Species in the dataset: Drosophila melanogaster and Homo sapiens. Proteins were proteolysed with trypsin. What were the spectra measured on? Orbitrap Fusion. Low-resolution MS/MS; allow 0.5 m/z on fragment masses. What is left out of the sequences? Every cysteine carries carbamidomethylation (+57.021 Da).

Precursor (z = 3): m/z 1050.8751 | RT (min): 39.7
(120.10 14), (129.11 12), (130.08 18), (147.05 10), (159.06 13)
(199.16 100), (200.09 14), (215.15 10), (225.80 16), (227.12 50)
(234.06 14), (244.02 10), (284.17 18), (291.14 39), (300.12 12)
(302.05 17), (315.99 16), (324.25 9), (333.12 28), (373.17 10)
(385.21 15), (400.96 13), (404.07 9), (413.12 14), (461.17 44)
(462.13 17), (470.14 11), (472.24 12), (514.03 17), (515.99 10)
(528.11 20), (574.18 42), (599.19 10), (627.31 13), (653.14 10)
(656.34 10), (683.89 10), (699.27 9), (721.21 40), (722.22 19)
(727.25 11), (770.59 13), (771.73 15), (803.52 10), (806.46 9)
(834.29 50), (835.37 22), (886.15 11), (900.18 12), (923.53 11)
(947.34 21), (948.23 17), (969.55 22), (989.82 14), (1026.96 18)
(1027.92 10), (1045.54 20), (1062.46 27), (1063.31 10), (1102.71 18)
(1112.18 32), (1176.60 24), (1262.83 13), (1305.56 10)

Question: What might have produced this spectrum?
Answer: LLGEDVATEVADKFDLEENDLLFLGIGSK [99%]

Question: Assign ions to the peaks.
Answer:
a2	199.16
b2	227.12
y8	834.29
y5	461.17
y6	574.18
y7	721.21
y3	291.14
y20++	1112.18
y10 or y19++	1062.46
y11 or y21++	1176.60
y17++	969.55
y8 iso1	835.37
y9	947.34
b5	528.11
y7 iso1	722.22
b3	284.17
b20++	1102.71
y18++	1026.96
y5 iso1	462.13
y2	234.06
Imm-F	120.10
b4	413.12
b6	627.31
y23++	1262.83
b17++	923.53
y1	147.05
a6	599.19
y12	1305.56
y4	404.07

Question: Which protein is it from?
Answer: Aspartyl-tRNA synthetase, mitochondrial, isoform D (AspRS-m, M9PDL2, Drosophila melanogaster), residues 824 to 852.

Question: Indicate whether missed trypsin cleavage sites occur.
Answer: Cleavage was missed after K13, for a total of 1.